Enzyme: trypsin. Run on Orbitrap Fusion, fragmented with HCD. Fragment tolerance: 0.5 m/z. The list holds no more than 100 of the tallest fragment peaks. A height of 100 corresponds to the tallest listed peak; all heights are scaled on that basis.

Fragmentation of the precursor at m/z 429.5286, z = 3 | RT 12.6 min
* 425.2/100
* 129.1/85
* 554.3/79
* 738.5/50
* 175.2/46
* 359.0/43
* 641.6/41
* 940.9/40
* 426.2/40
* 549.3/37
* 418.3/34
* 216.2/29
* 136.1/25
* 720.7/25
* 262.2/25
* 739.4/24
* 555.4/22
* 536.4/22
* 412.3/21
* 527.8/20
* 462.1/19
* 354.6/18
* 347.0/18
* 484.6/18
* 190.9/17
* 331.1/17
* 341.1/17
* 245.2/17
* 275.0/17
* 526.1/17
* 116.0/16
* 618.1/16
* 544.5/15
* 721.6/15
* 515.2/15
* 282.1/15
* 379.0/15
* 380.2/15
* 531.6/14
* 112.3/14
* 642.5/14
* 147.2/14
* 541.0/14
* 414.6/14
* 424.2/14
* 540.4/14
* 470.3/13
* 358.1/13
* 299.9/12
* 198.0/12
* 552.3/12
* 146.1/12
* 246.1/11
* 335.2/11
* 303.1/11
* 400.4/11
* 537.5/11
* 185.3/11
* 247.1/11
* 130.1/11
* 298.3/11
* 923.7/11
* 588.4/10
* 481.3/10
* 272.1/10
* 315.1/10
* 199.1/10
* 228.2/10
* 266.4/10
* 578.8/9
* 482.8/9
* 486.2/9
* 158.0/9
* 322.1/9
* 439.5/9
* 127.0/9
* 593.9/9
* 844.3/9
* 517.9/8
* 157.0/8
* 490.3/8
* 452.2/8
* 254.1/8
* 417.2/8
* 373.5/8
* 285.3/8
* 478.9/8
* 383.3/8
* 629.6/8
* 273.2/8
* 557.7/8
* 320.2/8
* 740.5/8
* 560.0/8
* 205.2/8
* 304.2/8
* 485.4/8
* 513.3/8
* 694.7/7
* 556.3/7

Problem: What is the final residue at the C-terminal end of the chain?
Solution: R, arginine.

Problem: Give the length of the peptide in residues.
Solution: 11 amino acid residues.

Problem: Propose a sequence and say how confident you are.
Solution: MSKSDPSEYSR (high, 99%)

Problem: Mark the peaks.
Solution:
* 136.1 = imm Y
* 175.2 = y1
* 262.2 = y2
* 425.2 = y3
* 426.2 = y3 M+1
* 513.3 = b9^2
* 549.3 = b5
* 554.3 = y4
* 555.4 = y4 M+1
* 641.6 = y5
* 642.5 = y5 M+1
* 738.5 = y6
* 739.4 = y6 M+1

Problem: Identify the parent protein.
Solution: Tryptophan--tRNA ligase (trpS, Q8RP97), residues 209 to 219.

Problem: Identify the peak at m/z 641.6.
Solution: The peak at m/z 641.6 is y5: the last 5 residues (SEYSR), charge 1+.